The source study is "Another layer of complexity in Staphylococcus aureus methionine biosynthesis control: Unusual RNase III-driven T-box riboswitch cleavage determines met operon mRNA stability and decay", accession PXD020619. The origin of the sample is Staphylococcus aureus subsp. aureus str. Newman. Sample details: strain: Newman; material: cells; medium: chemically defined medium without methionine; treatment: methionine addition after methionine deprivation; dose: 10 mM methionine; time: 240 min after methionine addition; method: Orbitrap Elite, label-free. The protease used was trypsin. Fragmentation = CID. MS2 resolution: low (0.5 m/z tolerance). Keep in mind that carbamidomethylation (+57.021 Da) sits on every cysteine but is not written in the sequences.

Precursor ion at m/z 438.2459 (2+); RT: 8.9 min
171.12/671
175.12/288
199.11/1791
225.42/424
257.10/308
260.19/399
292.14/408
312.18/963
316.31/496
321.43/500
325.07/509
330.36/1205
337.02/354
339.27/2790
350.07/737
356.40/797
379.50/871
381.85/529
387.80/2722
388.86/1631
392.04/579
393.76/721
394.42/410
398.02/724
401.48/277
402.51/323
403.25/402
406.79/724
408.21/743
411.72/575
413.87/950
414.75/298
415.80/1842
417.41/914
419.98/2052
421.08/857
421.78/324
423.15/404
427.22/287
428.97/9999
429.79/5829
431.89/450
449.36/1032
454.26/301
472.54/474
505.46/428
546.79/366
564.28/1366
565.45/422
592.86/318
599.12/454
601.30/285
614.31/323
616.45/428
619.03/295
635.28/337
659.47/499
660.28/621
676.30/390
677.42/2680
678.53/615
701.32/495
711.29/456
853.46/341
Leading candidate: VVIDHHR
Probability: 0.98
Mods: none
Molecular formula: C38H62N14O10
Theoretical neutral mass: 874.4773 Da
Error: -0.1 ppm
Explained intensity: 41%
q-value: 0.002
Protein match: Cyclic-di-AMP phosphodiesterase (NWMN_0013, A0A0H3K601)
Taxon: Staphylococcus aureus
Annotated peaks: a2 (171.12) | y1 (175.12) | b2 (199.11) | y2 or b3 (312.18) | y5-H2O 2+ (330.36) | y5 2+ (339.27) | b4 (427.22) | precursor-H2O 2+ (428.97) | y3 (449.36) | y4 or b5 (564.28) | y5-NH3 (660.28) | y5 (677.42) | y5 isotope (678.53) | b6 (701.32)